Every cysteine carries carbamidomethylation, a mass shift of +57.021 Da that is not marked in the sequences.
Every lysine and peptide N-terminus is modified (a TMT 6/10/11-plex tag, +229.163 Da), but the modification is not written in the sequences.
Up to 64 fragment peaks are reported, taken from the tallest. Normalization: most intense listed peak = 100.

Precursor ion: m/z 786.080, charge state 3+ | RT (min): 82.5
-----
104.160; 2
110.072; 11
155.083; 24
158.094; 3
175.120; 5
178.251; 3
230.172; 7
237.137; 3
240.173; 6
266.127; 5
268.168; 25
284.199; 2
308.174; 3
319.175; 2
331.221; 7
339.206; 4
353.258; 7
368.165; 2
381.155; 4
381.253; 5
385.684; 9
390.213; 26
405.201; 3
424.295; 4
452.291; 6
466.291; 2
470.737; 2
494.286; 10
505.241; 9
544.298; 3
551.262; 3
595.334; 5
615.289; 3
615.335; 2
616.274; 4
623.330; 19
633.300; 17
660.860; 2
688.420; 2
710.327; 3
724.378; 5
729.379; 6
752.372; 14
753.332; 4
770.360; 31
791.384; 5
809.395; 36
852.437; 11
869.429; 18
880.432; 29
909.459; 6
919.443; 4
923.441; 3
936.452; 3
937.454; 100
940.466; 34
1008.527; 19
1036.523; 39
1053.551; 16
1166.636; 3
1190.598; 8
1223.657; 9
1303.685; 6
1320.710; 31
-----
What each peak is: 175.120 (y1), 319.175 (y3), 390.213 (y4), 505.241 (y5), 633.300 (y6), 770.360 (y7), 385.684 (y7^2), 869.429 (y8), 940.466 (y9), 470.737 (y9^2), 1053.551 (y10), 1166.636 (y11), 1223.657 (y12), 1320.710 (y13), 660.860 (y13^2), 331.221 (b1), 494.286 (b2), 623.330 (b3), 752.372 (b4), 809.395 (b5), 880.432 (b6), 937.454 (b7), 1036.523 (b8), 1190.598 (b10), 1303.685 (b11), 158.094 (y1-NH3), 615.289 (y6-H2O), 616.274 (y6-NH3), 753.332 (y7-NH3), 923.441 (y9-NH3), 791.384 (b5-H2O), 919.443 (b7-H2O), 466.291 (a2), 595.334 (a3), 724.378 (a4), 852.437 (a6), 909.459 (a7), 1008.527 (a8), 155.083 (internal PG), 237.137 (internal VH), 266.127 (internal HQ), 268.168 (internal PGL), 284.199 (internal GLI), 308.174 (internal AVH), 381.155 (internal HQD), 381.253 (internal PGLI), 452.291 (internal PGLIA), 110.072 (imm H), 230.172 (tag ion)
Peptide call: TYEEGAGVPGLIAVHQDASGR
Reliability: 0.99
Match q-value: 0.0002
From protein: Ketol-acid reductoisomerase (NADP(+)) (ilvC, B8FU98)
Species: Desulfitobacterium hafniense
Order not fixed by the main ion series: S19-G20

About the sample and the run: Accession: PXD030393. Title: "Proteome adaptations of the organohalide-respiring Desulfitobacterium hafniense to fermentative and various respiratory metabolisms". This sample is of Desulfitobacterium hafniense DCB-2 origin. Conditions of this sample: strain: DCB-2; material: cells; extract: OFF-Gel peptide fraction; fraction: 02. The sample was digested using trypsin. Which instrument and fragmentation? Orbitrap Fusion Lumos and HCD.